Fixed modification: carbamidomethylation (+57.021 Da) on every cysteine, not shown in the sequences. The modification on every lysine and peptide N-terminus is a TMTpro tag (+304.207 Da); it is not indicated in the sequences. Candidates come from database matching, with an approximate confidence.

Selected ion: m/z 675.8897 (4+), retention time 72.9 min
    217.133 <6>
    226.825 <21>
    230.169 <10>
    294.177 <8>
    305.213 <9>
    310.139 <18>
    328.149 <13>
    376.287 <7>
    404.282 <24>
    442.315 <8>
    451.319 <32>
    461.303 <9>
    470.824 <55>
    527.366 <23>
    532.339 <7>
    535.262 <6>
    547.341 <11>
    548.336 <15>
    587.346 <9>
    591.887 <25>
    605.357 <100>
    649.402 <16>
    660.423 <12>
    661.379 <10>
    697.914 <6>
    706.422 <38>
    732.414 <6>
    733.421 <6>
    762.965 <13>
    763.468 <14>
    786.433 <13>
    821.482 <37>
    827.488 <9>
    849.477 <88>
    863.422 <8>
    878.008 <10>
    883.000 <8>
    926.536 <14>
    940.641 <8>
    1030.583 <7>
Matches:
#1 VGSGPFPTELNDEIGKK, very high, 99%
Calculated monoisotopic mass: 2699.5316 Da | Error: -0.7 ppm | Matched intensity: 81% | Neutral mass: 2699.530 Da
Fragment assignments:
mz,ion
305.213,intact tag
310.139,internal-PTE-H2O
328.149,internal-PTE
376.287,a(1)
404.282,b(1)
442.315,y(2)++
451.319,y(1)
461.303,b(2)
470.824,y(3)++
527.366,y(4)++
548.336,b(3)
587.346,b(4)-H2O
591.887,y(5)++
605.357,b(4)
649.402,y(6)++
697.914,y(7)-NH3++
706.422,y(7)++
762.965,y(8)++
763.468,y(8)++ isotope
821.482,a(6)
827.488,y(9)++
849.477,b(6)
878.008,y(10)++
926.536,y(11)++
940.641,y(3)

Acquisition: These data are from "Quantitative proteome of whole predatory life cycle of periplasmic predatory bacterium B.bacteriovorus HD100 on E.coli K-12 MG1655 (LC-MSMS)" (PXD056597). The sample originates from Bdellovibrio bacteriovorus HD100. The sample: strain: HD100 and K-12 MG1655; material: cell pellet; genotype: wild type; medium: Ca/HEPES buffer. The proteins were cleaved with trypsin. Mass spectrometer: Orbitrap Fusion Lumos.